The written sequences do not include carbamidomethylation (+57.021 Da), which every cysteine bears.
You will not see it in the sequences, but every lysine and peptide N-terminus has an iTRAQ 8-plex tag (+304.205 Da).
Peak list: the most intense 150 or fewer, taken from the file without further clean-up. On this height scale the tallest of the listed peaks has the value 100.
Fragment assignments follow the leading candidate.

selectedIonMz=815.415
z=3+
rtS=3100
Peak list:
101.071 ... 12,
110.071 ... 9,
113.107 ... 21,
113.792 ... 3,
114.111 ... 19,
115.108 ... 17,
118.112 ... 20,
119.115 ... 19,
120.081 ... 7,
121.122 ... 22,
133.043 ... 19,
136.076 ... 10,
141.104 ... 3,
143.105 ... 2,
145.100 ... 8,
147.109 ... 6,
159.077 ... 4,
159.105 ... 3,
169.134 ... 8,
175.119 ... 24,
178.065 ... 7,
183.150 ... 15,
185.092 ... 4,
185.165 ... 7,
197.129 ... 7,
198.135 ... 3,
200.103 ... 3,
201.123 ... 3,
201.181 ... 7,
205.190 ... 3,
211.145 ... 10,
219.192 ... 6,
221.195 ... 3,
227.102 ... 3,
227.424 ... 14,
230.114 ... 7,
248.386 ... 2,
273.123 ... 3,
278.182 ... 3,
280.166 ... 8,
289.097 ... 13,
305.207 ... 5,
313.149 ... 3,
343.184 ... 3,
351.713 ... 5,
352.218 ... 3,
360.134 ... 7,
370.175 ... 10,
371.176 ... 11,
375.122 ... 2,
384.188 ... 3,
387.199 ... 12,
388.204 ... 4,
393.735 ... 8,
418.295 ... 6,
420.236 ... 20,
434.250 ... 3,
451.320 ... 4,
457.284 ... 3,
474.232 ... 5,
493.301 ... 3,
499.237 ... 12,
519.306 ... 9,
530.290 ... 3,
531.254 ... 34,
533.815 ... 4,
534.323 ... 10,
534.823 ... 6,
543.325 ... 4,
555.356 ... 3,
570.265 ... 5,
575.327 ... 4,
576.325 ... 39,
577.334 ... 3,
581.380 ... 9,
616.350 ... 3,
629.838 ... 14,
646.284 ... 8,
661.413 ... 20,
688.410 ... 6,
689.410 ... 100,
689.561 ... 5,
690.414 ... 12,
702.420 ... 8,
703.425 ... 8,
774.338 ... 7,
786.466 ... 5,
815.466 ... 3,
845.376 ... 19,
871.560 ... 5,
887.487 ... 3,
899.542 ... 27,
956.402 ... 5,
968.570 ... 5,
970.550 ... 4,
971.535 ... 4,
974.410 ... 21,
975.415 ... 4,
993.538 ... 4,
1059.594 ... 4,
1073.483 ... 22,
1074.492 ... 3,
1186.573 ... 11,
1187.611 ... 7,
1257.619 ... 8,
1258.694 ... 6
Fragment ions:
- y1, 175.119
- y3, 387.199
- y4, 474.232
- y5, 531.254
- y6, 646.284
- y7, 774.338
- y8, 845.376
- y9, 974.410
- y10, 1073.483
- y11, 1186.573
- y12, 1257.619
- b1, 420.236
- b2, 519.306
- b3, 576.325
- b4, 689.410
- b5, 786.466
- b6, 899.542
- b7, 1059.594
- b9, 1258.694
- y2-NH3, 273.123
- y3-NH3, 370.175
- y9-H2O, 956.402
- a6, 871.560
- int LP-CO, 183.150
- int SP, 185.092
- int QA, 200.103
- int LP, 211.145
- int CQ, 289.097
- int CQA, 360.134
- int PLC, 371.176
- int PLCQ, 499.237
- immonium Q, 101.071
- immonium C(cam), 133.043
- tag reporter, 113.107
- tag reporter, 114.111
- tag reporter, 115.108
- tag reporter, 118.112
- tag reporter, 119.115
- tag reporter, 121.122
- y3 M+1, 388.204
- b3 M+1, 577.334
- b4 M+1, 690.414
- y9 M+1, 975.415
- y10 M+1, 1074.492
Peptide matches:
1) DVGLPLCQALVEAQDGSPDR: 0.99
Formula: C96[13C]7H170N29[15N]O36S
Calculated mass: 2443.2320 Da
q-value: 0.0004
Precursor neutral mass: 2443.223 Da
Residues whose order the peaks leave open: P18-D19

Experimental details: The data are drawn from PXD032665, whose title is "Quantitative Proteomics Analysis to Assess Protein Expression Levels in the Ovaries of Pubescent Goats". The sample comes from Capra hircus. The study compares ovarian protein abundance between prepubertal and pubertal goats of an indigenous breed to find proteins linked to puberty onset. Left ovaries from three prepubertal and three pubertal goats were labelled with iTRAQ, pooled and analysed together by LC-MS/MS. Recorded for this sample: strain: Anhui white goat; material: ovary; itraq mix: prepubertal and pubertal ovaries. Proteins were proteolysed with trypsin. The measurements were made on Q Exactive HF.